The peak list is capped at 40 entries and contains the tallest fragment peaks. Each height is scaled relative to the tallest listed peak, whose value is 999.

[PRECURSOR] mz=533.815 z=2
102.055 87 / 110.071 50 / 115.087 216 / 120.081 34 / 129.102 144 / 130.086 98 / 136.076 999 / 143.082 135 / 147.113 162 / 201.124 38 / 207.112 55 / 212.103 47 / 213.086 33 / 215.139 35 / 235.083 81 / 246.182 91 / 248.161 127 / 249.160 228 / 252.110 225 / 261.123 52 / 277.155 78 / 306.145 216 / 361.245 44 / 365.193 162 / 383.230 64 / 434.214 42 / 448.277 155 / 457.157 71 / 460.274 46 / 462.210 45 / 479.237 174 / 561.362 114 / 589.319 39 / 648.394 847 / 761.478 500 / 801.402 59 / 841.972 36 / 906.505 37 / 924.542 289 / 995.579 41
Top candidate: AAYLSISITK
Certainty: 99%
Runners-up: none found
PTMs: none | Monoisotopic mass: 1065.6070 Da | Bonds covered: 9 of 9 | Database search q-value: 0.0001 | Protein's organism: Methanococcus maripaludis | Residues whose order the peaks leave open: none
Assigned peaks: a2 (115.09), y1-H2O (129.10), y1-NH3 (130.09), imm. Y (136.08), b2 (143.08), y1 (147.11), int. LS (201.12), int. IT (215.14), y2 (248.16), int. YL-CO (249.16), int. YL (277.16), b3 (306.15), y3 (361.25), y4 (448.28), y5 (561.36), y6 (648.39), y7 (761.48), y8 (924.54), y9 (995.58)
Further peaks fit a co-eluting peptide: NHLNPNYELEKLREIPDEDVVK/5 at m/z 533.68, with y2 (246.18), b2 (252.11), b3 (365.19), y4 (460.27), b4 (479.24), y5 (589.32), y7 (801.40)

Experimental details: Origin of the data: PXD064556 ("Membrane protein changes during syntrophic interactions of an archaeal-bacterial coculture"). The study's record names Nitratidesulfovibrio vulgaris str. Hildenborough and Methanococcus maripaludis S2. Experimental condition: treatment: monoculture; material: whole cells; medium: CCMA medium, anaerobic, 37 °C; time: stationary phase. Digestion was done with trypsin. The measurements used Orbitrap Exploris 480 as the mass spectrometer and HCD for fragmentation.